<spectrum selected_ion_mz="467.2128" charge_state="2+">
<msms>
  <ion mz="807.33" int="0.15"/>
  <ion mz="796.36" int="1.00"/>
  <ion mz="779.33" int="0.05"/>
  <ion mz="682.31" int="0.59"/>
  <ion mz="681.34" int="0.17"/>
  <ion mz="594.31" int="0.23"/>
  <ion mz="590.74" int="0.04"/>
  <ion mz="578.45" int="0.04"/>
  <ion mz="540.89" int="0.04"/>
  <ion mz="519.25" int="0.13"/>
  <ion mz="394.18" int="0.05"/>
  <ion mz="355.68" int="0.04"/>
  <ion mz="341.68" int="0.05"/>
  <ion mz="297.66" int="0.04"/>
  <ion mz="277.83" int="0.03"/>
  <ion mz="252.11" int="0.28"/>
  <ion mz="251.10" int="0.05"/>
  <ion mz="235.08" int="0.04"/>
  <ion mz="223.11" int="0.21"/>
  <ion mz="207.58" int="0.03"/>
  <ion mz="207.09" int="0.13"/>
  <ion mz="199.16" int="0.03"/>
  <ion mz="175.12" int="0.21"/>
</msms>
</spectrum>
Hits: {"HNYTQDR": "99%"}
Elemental formula: C38H56N14O14
Calculated mass: 932.4100 Da
Precursor error: +1.1 ppm
Bond coverage: 4 of 6
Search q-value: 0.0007
Observed mass: 932.411 Da
Specificity: one end was not made by the enzyme
Order taken from the database: T4-D6
Fragment annotation:
y_1 +R	175.12
y_4 +TQD	519.25
y_5 +Y	682.31
y_6 +N	796.36
b_2 +HN	252.11
y_6-NH3	779.33
b_2-NH3	235.08

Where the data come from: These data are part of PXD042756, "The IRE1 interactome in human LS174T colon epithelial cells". This one is from Homo sapiens. Affinity purification mass spectrometry in LS174T colon epithelial cells compared interaction partners of FLAG-tagged IRE1beta and IRE1alpha against empty-vector control cells. Transgene expression was induced with doxycycline, with three pulldown repeats per condition. Sample conditions: strain: LS174T; material: colon epithelial cell line. Enzymatic digestion was performed using trypsin. Mass spectrometer: Q Exactive. Fragments with a clear isotope pattern were recalculated as singly charged ions.